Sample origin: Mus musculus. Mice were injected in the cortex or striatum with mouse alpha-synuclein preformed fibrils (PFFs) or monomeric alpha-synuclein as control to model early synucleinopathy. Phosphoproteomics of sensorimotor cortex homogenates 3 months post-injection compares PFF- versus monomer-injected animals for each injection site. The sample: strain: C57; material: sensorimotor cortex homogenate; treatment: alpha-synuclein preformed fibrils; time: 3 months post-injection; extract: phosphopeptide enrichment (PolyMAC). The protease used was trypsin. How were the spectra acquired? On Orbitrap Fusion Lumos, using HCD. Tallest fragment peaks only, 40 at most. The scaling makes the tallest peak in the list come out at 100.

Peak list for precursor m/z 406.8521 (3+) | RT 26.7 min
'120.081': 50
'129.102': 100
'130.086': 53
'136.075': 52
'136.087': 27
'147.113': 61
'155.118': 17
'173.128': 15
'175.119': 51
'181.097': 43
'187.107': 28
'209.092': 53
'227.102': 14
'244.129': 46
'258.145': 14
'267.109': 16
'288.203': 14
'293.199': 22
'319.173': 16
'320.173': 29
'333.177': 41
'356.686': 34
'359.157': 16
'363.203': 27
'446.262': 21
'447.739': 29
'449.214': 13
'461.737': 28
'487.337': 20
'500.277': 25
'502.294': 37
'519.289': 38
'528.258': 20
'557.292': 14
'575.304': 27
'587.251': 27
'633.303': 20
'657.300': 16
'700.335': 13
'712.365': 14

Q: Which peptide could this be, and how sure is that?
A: EPS[Phospho]LHEIGEK [near certain, 99%]

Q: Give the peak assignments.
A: 129.10 (y1-H2O), 147.11 (y1), 130.09 (y1-NH3), 209.09 (b2-H2O), 333.18 (y3), 356.69 (y6^2), 447.74 (y8-H3PO4^2), 575.30 (y5), 446.26 (y4), 712.37 (y6), 227.10 (b2), 557.29 (y5-H2O), 258.15 (y2-H2O)

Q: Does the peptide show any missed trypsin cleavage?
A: No missed cleavages.

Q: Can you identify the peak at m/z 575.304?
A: The peak at m/z 575.304 is the ion y5, which here means the last 5 residues (EIGEK), charge 1+.